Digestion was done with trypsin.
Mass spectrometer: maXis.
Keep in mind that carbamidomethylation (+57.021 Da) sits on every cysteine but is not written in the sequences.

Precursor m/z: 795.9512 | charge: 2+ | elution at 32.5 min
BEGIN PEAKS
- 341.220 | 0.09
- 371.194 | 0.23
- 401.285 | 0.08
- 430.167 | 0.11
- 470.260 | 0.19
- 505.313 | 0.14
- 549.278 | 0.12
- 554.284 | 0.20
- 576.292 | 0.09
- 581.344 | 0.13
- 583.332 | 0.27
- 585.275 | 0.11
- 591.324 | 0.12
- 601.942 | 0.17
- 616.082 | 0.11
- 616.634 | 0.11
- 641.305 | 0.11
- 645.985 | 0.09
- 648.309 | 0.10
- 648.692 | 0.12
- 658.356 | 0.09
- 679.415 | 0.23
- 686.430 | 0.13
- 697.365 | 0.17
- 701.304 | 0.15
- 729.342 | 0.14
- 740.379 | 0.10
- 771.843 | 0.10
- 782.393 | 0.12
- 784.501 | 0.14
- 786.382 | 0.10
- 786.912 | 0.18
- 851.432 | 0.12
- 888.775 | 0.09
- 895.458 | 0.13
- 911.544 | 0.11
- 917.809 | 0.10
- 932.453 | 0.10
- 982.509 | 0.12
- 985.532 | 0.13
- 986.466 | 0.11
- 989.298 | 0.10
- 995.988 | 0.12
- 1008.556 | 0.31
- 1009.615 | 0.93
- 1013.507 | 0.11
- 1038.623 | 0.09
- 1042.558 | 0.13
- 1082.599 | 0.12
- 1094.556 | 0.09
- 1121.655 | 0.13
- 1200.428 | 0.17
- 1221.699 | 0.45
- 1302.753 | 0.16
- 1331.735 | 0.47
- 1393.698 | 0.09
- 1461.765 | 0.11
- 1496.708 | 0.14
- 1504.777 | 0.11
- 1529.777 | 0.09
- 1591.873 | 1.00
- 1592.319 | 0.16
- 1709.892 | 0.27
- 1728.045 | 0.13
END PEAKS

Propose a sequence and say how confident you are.
#1 LENLLLLDLQHNR [confident, 99%]

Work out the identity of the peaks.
{"470.260": "b4", "554.284": "y4", "679.415": "b6-NH3", "782.393": "y6", "895.458": "y7", "1008.556": "y8", "1121.655": "y9", "1302.753": "b11", "1331.735": "y11-NH3"}

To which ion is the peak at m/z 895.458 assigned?
m/z 895.458 is due to y7, that is, the last 7 residues (LDLQHNR), charge 1+.

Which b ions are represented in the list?
b4 and b11.